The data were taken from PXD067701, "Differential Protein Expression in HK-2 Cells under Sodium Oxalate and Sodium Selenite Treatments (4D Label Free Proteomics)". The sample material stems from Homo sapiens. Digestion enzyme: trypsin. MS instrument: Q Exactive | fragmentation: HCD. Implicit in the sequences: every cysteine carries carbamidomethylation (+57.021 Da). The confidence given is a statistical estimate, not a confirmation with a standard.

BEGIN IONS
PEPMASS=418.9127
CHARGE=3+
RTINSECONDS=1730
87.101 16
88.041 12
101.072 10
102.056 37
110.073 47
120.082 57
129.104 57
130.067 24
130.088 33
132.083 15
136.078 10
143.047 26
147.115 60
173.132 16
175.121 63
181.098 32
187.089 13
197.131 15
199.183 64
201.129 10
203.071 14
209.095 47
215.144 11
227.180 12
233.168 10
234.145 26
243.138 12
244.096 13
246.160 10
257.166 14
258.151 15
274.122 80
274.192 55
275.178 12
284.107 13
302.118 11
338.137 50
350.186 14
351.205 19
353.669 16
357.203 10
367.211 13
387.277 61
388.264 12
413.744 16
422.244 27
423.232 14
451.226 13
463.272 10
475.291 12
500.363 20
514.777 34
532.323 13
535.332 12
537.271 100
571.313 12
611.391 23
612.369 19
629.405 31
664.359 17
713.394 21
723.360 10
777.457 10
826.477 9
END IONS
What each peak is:
  88.041 immonium D
  101.072 immonium Q
  110.073 immonium H
  129.104 y1-H2O
  130.088 y1-NH3
  147.115 y1
  199.183 a2
  234.145 y2
  357.203 y6(2+)
  413.744 y7(2+)
  475.291 y4
  514.777 y9(2+)
  571.313 y10(2+)
  713.394 y6
  826.477 y7
Sequence: LLSDLTHQISK [almost certain, 99%]
Modifications: none
Formula: C55H95N15O18
Calculated mass: 1253.6980 Da
Error: +14.6 ppm
Intensity explained: 27%
Backbone bonds with an ion: 7 of 10
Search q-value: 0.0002
Organism: Homo sapiens
Peptide ends: one end was not made by the enzyme